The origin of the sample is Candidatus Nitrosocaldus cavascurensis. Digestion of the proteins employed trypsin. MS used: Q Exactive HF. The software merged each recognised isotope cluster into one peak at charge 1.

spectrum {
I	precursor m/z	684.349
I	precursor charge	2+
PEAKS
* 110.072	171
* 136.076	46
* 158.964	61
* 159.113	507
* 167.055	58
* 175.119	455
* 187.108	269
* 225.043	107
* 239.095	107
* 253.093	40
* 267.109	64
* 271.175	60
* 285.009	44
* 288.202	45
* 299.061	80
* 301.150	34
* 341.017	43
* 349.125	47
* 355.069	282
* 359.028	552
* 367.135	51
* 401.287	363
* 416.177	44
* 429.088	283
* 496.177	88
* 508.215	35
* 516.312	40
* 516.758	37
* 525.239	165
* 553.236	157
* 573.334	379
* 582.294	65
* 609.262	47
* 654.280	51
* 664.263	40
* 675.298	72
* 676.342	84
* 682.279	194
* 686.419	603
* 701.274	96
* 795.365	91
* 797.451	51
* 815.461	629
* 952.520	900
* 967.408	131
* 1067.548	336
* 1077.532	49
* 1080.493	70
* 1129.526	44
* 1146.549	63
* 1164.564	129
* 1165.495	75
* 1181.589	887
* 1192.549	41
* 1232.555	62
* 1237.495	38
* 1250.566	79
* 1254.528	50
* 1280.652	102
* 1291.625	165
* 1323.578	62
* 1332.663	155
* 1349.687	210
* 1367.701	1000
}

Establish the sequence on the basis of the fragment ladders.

For precursor m/z 684.349 and charge 2+: neutral mass 1366.683 Da.

From the C-terminus, the y series, with water plus one proton (19.018) as its origin:
y1 175.119: +156.101 = R
y2 288.202: +113.083 = L/I
y3 401.287: +113.085 = L/I
y4 516.312: +115.025 = D
y5 573.334: +57.022 = G
y6 686.419: +113.085 = L/I
y7 815.461: +129.042 = E
y8 952.520: +137.059 = H
y9 1067.548: +115.028 = D
y10 1181.589: +114.041 = N
y11 1280.652: +99.063 = V
Step from the last y ion to MH+: 87.04 = S

From a start of one proton (1.007), the b ions read from the N-terminal end:
b2 187.108: +186.101 = a mass that would fit S + V
b3 301.150: +114.042 = N
b4 416.177: +115.027 = D
b5 553.236: +137.059 = H
b6 682.279: +129.043 = E
b7 795.365: +113.086 = L/I
b9 967.408: +172.043 = a mass that would fit D + G
b10 1080.493: +113.085 = L/I
Subtracting water and the last b ion from MH+: 269.19 = a mass that would fit L/I + R

The peptide that matches is SVNDHELGDIIR, with a calculated mass of 1366.684 Da. The mass differences alone cannot distinguish L from I.

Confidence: 0.99
Annotation:
110.072: imm. H
159.113: a2+
175.119: y1+
187.108: b2+
253.093: internal DH
267.109: internal HE
271.175: y2-NH3+
288.202: y2+
301.150: b3+
367.135: internal NDH
401.287: y3+
416.177: b4+
496.177: internal NDHE
516.312: y4+
525.239: a5+
553.236: b5+
573.334: y5+
582.294: y10-H2O++
654.280: a6+
664.263: b6-H2O+
682.279: b6+
686.419: y6+
795.365: b7+
797.451: y7-H2O+
815.461: y7+
952.520: y8+
967.408: b9+
1067.548: y9+
1080.493: b10+
1164.564: y10-NH3+
1181.589: y10+
1280.652: y11+